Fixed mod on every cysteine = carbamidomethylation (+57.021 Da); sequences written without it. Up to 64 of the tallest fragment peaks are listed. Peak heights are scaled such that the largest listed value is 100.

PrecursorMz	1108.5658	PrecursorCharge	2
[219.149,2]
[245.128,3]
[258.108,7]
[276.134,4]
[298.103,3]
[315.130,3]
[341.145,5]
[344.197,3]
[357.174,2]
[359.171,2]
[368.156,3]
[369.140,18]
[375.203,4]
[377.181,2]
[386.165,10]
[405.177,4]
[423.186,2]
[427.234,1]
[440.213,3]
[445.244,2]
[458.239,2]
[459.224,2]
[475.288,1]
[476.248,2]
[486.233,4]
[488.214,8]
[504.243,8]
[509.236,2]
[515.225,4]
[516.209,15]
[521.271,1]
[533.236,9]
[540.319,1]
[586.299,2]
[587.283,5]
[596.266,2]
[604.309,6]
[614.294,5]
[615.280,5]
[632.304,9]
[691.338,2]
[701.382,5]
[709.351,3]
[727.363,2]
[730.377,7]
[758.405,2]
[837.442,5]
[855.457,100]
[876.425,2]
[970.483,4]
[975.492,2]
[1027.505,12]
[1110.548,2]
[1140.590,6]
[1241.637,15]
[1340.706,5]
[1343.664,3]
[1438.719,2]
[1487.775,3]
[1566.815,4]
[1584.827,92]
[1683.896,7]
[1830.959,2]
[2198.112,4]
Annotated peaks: y4 = 475.29, y6 = 701.38, y7 = 758.41, y8 = 855.46, y9 = 970.48, y10 = 1027.51, y11 = 1140.59, y12 = 1241.64, y13 = 1340.71, y14 = 1487.78, y15 = 1584.83, y16 = 1683.90, y17 = 1830.96, b2 = 258.11, b3 = 315.13, b4 = 386.17, b5 = 533.24, b6 = 632.30, b8 = 876.43, b9 = 975.49, y8-H2O = 837.44, y15-H2O = 1566.82, b3-NH3 = 298.10, b4-H2O = 368.16, b4-NH3 = 369.14, b5-H2O = 515.23, b5-NH3 = 516.21, b6-H2O = 614.29, b6-NH3 = 615.28, b13-H2O = 1343.66, a6 = 604.31, int PF = 245.13, int GAF = 276.13, int FVP = 344.20, int GAFV = 375.20, int EGAF = 405.18, int PFVT = 445.24, int PGPEQ = 509.24, int PGPEQS = 596.27
Proposed sequence: QEGAFVPFVTLGDPGPEQSLK
Estimated confidence: firm
Mods: none
Precursor error: +0.4 ppm
Share of listed intensity explained: 84%

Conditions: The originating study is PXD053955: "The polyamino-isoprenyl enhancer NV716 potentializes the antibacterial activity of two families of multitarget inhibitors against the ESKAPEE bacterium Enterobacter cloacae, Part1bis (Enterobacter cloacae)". Origin (species): Enterobacter cloacae. Conditions of this sample: strain: ATCC 23355; material: cell lysate; extract: streptavidin enrichment of click-labelled proteins. Digestion protease: trypsin. Data acquired on Q Exactive Plus. Where isotope peaks gave a fragment's charge, it was converted to its singly charged m/z.